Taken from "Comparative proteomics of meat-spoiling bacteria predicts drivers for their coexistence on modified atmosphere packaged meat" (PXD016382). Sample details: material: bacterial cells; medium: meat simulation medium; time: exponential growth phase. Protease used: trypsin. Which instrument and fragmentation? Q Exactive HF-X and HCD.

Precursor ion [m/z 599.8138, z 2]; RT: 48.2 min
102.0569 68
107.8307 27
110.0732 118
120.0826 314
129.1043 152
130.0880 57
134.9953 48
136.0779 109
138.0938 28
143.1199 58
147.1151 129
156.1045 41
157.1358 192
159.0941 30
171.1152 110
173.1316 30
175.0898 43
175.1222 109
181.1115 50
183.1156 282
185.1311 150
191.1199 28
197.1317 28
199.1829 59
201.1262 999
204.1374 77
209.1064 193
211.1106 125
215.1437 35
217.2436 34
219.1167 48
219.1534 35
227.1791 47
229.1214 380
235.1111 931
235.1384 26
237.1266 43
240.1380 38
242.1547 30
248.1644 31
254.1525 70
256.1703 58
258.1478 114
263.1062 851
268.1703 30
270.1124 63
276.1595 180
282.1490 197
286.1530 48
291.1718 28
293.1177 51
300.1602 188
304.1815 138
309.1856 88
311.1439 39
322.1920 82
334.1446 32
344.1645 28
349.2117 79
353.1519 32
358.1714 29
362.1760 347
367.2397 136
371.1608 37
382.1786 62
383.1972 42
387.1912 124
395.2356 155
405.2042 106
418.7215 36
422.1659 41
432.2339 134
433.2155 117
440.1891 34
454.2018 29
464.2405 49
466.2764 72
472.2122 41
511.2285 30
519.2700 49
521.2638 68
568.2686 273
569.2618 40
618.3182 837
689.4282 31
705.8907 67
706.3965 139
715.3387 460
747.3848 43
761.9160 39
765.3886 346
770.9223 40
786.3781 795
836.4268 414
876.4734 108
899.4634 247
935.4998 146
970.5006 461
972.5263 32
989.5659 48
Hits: {"EVALAFYEEK": "99%"}
Mods: none | Molecular formula: C56H83N11O18 | Matched intensity: 42% | Bond coverage: 8 of 9 | Source protein: Polyribonucleotide nucleotidyltransferase (pnp, A0A1D2KHP7) | Position in protein: 274-283 | Protein's organism: Brochothrix thermosphacta | Observed mass: 1197.613 Da | Residues whose order the peaks leave open: E1-V2
Labelled peaks: 102.06 a1, 120.08 F immonium, 129.10 y1-H2O, 130.09 y1-NH3, 136.08 Y immonium, 147.12 y1, 201.13 a2, 211.11 b2-H2O, 229.12 b2, 256.17 int ALA, 258.15 y2-H2O, 276.16 y2, 282.15 b3-H2O, 300.16 b3, 358.17 y5++, 382.18 int AFY, 387.19 y3-H2O, 395.24 b4-H2O, 405.20 y3, 440.19 int FYE, 466.28 b5-H2O, 511.23 int AFYE, 568.27 y4, 715.34 y5, 786.38 y6, 899.46 y7, 970.50 y8